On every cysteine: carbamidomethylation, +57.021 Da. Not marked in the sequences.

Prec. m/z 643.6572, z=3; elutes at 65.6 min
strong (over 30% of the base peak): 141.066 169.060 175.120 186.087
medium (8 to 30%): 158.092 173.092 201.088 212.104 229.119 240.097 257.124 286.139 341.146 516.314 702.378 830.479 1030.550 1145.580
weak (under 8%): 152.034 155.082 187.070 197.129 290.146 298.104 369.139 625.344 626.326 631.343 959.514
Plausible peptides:
* ANAEIGDLDAEKADLIDR (0.99)
Error: +0.6 ppm
Matched intensity: 78%
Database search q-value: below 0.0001
Residues whose order the peaks leave open: A1-N2, E4-L8
Identified fragments: 158.092 a2, 169.060 b2-NH3, 173.092 internal AE-CO, 175.120 y1, 186.087 b2, 187.070 internal DA, 201.088 internal AE, 229.119 internal DL, 240.097 b3-NH3, 257.124 b3, 286.139 internal IGD, 290.146 y2, 369.139 b4-NH3, 516.314 y4, 631.343 y5, 702.378 y6, 830.479 y7, 959.514 y8, 1030.550 y9, 1145.580 y10

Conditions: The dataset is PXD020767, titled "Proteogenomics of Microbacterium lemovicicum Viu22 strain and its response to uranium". organism=Microbacterium sp. LEw-1055. Experimental condition: strain: Viu22. The enzyme used for digestion was trypsin. Instrument used: Q Exactive HF.